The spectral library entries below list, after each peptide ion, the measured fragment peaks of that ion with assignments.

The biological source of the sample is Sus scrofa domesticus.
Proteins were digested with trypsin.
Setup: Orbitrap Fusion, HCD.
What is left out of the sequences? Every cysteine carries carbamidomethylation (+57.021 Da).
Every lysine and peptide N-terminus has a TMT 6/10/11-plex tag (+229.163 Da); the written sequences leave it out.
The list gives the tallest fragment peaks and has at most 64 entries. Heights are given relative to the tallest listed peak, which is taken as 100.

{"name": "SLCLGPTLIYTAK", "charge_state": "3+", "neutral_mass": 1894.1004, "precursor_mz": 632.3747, "mass_to_charge": [102.055,120.081,133.043,136.076,155.081,171.113,173.490,173.499,175.119,181.097,192.102,197.128,199.107,199.180,215.139,228.134,230.170,237.123,238.118,248.180,249.159,256.129,265.118,295.662,317.202,351.202,352.204,376.275,380.715,402.291,430.286,447.313,470.759,479.765,499.307,504.333,513.304,527.301,530.350,548.360,558.345,560.397,562.322,590.316,612.391,675.405,688.396,693.412,703.400,711.423,736.427,759.420,760.421,806.496,824.507,914.496,930.527,937.590,940.511,958.521,1043.610,1053.594,1071.604,1184.687], "y": [3.3,9.2,3.7,27.9,3.5,10.6,7.5,3.4,5.5,23.8,3.7,2.9,6.0,4.9,3.0,4.5,35.0,5.0,31.2,11.7,4.6,6.3,3.1,7.1,5.5,4.3,5.0,61.5,12.3,3.0,12.1,69.9,10.6,7.6,6.7,3.2,7.5,3.4,3.2,71.1,3.4,3.0,6.5,51.0,3.3,10.9,4.4,8.9,59.0,80.0,3.3,3.8,100.0,3.3,19.5,9.5,10.1,3.2,45.3,33.5,9.1,5.9,17.0,3.0], "label": ["","","immonium C(cam)","immonium Y","int. GP","int. LG","","","","int. PT-18","","int. TL-18","int. PT","","int. TL","","cleaved tag","int. YT-28","int. GPT-18","","","int. GPT","int. YT","","b1","","","y1","","a2","b2","y2","","","","","","","y3-18","y3","","","a3","b3","","a4","","y4-18","b4","y4","","","b5","y5-18","y5","","a7","y6","b7-18","b7","a8","b8-18","b8","b9"]}
Assignment confidence: 99%

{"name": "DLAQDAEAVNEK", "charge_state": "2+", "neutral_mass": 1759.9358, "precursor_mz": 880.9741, "mass_to_charge": [173.149,173.487,173.496,175.118,175.156,176.159,186.152,188.159,230.170,248.180,273.212,301.243,329.238,345.196,376.275,416.270,430.285,450.229,458.280,487.307,489.359,501.322,505.317,529.318,530.310,584.820,586.377,619.359,629.380,647.427,657.376,687.762,701.402,708.396,718.427,748.474,772.402,785.419,785.756,786.090,789.464,843.437,858.461,871.966,872.464,896.447,918.507,944.486,969.516,972.481,989.542,1043.516,1087.550,1104.567,1142.583,1215.604,1232.627,1241.658,1256.628,1303.663,1385.672,1416.748,1603.814,1604.803], "y": [7.0,5.4,21.1,6.6,3.4,6.3,5.7,7.8,100.0,21.7,9.1,8.3,8.6,53.3,42.8,4.7,15.2,6.2,26.2,7.0,3.8,5.9,13.3,23.9,5.2,4.0,4.9,32.4,5.3,5.2,14.3,6.4,12.9,5.2,13.4,4.3,48.7,4.8,6.5,5.6,19.1,11.6,4.0,9.3,21.3,5.3,6.5,5.5,7.0,21.3,26.7,18.2,3.8,9.6,13.3,3.5,7.0,3.6,4.4,7.8,3.8,4.5,3.5,4.9], "label": ["","","","","","","","","cleaved tag","","","","","b1","y1","","a2","","b2","y2-18","","a3","y2","b3","","","","y3","a4","","b4","","y4-17","","y4","","b5","","","","y5","b6","","parent-18(2+)","parent-17(2+)","","y6","a7","","b7","y7","b8","y8-17","y8","b9","y9-17","y9","","b10","y10","b11","y11","",""]}
Assignment confidence: 99%

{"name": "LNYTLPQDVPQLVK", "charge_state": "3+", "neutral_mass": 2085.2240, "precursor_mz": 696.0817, "mass_to_charge": [104.070,110.071,114.091,115.086,120.081,136.076,142.086,173.491,175.119,187.107,188.091,198.123,226.118,230.170,248.180,257.113,315.259,324.119,339.203,341.145,343.254,376.275,389.244,401.166,407.274,433.297,456.799,460.282,475.344,489.360,505.320,514.250,542.246,553.314,553.814,554.860,570.279,588.428,590.378,602.371,619.398,620.359,626.847,662.366,697.884,699.460,703.397,716.486,719.392,721.408,760.455,763.405,777.483,806.495,813.538,816.481,818.920,819.422,834.491,848.520,919.554,1049.615,1105.619,1174.627], "y": [8.1,8.9,14.5,13.0,44.8,12.4,14.8,36.7,19.5,23.8,9.5,9.9,43.6,88.9,29.4,25.7,10.8,10.0,13.9,67.4,19.2,100.0,13.8,8.6,16.0,30.9,36.3,16.7,40.9,11.4,13.3,10.2,16.9,12.0,12.7,8.7,10.0,39.6,20.9,11.6,9.1,15.8,25.0,21.2,28.9,8.9,15.3,10.7,10.3,59.5,16.4,22.2,12.7,12.2,63.1,17.2,9.8,14.1,68.1,10.8,14.4,11.3,20.3,20.7], "label": ["","","","","","immonium Y","","","","","","","","cleaved tag","","","a1","","int. LPQ","int. PQD","b1","y1","","","y5(2+)","","","","y2","","y7-18(2+)","","","","","","","y3","","","","b3","","","","y4-17","b4-18","y4","","b4","","","","a5","y5","b5-18","","","b5","","","","","b8"]}
Assignment confidence: 99%

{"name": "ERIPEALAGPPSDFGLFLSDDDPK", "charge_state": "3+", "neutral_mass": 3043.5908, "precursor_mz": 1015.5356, "mass_to_charge": [120.080,136.075,149.542,149.549,149.557,149.565,149.572,149.580,155.081,173.492,175.118,201.123,230.169,248.180,288.202,315.260,343.253,376.275,397.171,447.313,449.269,472.326,473.328,505.317,505.812,519.810,555.327,577.354,583.839,588.355,596.360,618.400,632.365,695.428,743.458,765.412,781.920,797.464,818.406,836.449,841.961,854.493,855.455,883.964,905.441,926.513,940.507,962.549,966.528,983.982,1000.038,1001.612,1018.522,1038.583,1041.080,1041.586,1064.565,1065.570,1066.100,1109.638,1138.671,1166.666,1224.668,1599.640], "y": [10.0,6.3,7.3,5.9,20.4,11.3,7.8,4.2,4.3,8.4,7.5,4.5,46.7,15.9,6.8,4.3,4.9,34.4,6.1,5.6,5.0,4.2,100.0,6.9,4.3,6.6,6.4,4.8,12.6,5.2,8.7,4.3,10.1,7.9,4.8,5.4,29.1,6.9,4.3,6.7,4.5,6.1,6.2,25.3,13.0,7.0,8.9,6.5,6.1,4.2,5.1,5.6,4.6,7.0,4.2,6.2,4.3,7.6,8.2,6.2,4.5,11.5,6.1,5.3], "label": ["immonium F","","","","","","","","int. GP","","","int. LS","cleaved tag","","","","","y1","int. PPSD","","","","y2","","","b7(2+)","b8(2+)","","b9(2+)","y3","","","b10(2+)","","","","b13(2+)","","y5","","","b5","b14(2+)","b15(2+)","y6","","b16(2+)","","","","","","y7","","","","","","","","a9","b9","",""]}
Assignment confidence: 99%

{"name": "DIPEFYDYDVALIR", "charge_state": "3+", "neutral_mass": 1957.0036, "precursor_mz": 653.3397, "mass_to_charge": [102.055,104.053,120.081,136.076,158.092,173.488,173.497,175.119,183.149,186.087,187.108,227.102,230.170,237.168,244.092,248.180,251.102,271.176,277.163,279.097,283.144,288.203,343.254,345.197,369.705,376.275,377.238,401.287,413.221,430.285,457.296,458.281,472.324,473.328,475.343,489.359,524.306,543.334,555.332,570.380,571.392,572.779,629.319,644.392,649.913,656.380,663.830,684.375,686.418,720.373,756.409,775.431,803.448,831.443,838.380,843.442,849.481,855.511,889.398,964.507,1109.534,1127.565,1144.543,1162.555], "y": [5.8,6.8,100.0,94.5,6.7,17.8,33.5,27.4,6.0,6.4,6.4,8.1,58.6,13.6,5.8,12.0,13.9,7.7,8.0,11.4,7.6,8.6,5.8,37.2,13.2,55.1,10.8,8.7,6.7,19.6,6.3,56.5,24.9,82.8,7.0,11.4,9.5,6.9,6.9,10.8,42.4,36.0,6.3,21.4,11.9,17.0,7.2,80.1,22.8,10.8,6.0,13.2,15.5,29.3,7.3,6.1,23.5,10.7,6.7,22.8,9.1,8.0,7.3,7.1], "label": ["immonium E","","immonium F","immonium Y","y1-17","","","y1","","","","int. PE","cleaved tag","","","","int. YD-28","y2-17","","int. YD","","y2","","b1","","","","y3","","a2","","b2","y4","","","","","","b3","","y5","","","","","a4","","b4","y6","","","","a5","b5","","","y7","","","y8","b7","y9","",""]}
Assignment confidence: 99%